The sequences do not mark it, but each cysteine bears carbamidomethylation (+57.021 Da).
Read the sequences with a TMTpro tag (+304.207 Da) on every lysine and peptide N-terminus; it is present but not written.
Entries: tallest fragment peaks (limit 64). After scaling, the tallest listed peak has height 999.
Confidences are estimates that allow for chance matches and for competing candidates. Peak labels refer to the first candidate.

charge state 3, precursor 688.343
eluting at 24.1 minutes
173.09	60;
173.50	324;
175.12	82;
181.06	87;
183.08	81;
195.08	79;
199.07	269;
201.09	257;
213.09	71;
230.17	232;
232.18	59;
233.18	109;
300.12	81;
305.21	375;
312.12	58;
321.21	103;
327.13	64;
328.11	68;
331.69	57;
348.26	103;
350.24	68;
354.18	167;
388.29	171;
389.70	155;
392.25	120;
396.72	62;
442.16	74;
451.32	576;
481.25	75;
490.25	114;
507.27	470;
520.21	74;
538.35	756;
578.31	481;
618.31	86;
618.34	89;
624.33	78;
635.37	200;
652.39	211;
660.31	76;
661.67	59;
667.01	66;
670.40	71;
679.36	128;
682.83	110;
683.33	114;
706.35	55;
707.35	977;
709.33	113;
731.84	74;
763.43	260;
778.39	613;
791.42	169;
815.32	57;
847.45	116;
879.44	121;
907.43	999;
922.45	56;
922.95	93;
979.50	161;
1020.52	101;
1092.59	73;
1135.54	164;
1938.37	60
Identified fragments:
451.32 → y1 +K
538.35 → y2 +S
652.39 → y3 +N
392.25 → b1 +S
507.27 → b2 +D
578.31 → b3 +A
707.35 → b4 +E
778.39 → b5 +A
907.43 → b6 +E
1020.52 → b7 +I
1135.54 → b8 +D
635.37 → y3-NH3
763.43 → y4-H2O
979.50 → y6-CH4SO
1092.59 → y7-CH4SO
679.36 → a4
879.44 → a6
667.01 → precursor-CH4SO+++
173.09 → int. AE-CO
183.08 → int. AE-H2O
201.09 → int. AE
305.21 → intact tag
Best candidate: SDAEAEIDM(+15.99)ENSK
Confidence: 0.99
Mods: oxidation on M9
Calculated monoisotopic mass: 2062.0022 Da
Share of listed intensity explained: 63%
Backbone bonds with an ion: 11 of 12
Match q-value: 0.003
Source protein: Talin 2 (Tln2, D3ZA84)
Protein positions: 847-859
Stretches of unproven order: M9-E10

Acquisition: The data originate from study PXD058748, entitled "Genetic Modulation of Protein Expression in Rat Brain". Origin (species): Rattus norvegicus. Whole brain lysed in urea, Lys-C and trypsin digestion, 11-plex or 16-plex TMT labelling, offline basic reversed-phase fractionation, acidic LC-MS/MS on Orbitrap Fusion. Conditions of this sample: material: whole brain. The digesting enzyme was trypsin. Run on Orbitrap Fusion, fragmented with HCD.